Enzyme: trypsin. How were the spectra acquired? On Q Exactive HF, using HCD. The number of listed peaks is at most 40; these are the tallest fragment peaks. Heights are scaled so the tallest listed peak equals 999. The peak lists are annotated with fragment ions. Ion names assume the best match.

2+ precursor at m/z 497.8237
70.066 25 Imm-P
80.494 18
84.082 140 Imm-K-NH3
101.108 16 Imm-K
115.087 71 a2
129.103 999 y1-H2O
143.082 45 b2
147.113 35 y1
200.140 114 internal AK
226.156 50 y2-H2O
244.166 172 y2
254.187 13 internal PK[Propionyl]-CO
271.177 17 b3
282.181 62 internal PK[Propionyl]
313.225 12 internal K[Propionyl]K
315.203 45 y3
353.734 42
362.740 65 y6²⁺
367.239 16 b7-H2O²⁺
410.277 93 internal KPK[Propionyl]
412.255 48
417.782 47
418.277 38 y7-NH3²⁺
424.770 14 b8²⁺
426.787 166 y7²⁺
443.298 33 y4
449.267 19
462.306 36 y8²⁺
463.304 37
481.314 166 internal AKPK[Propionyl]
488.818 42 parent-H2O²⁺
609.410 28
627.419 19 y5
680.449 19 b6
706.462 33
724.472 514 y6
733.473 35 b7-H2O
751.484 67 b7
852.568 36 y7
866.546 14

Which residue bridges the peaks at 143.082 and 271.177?
Taking the difference yields 128.095, in agreement with lysine (K), residue mass 128.095.

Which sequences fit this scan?
AAKPK[Propionyl]KAPK
Confidence in the match: 85%

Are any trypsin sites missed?
1 altogether: after K6.

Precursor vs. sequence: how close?
The error is -0.7 ppm, given a calculated m/z of 497.8240.

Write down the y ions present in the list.
y1, y2, y3, y4, y5, y6, y7 and y8.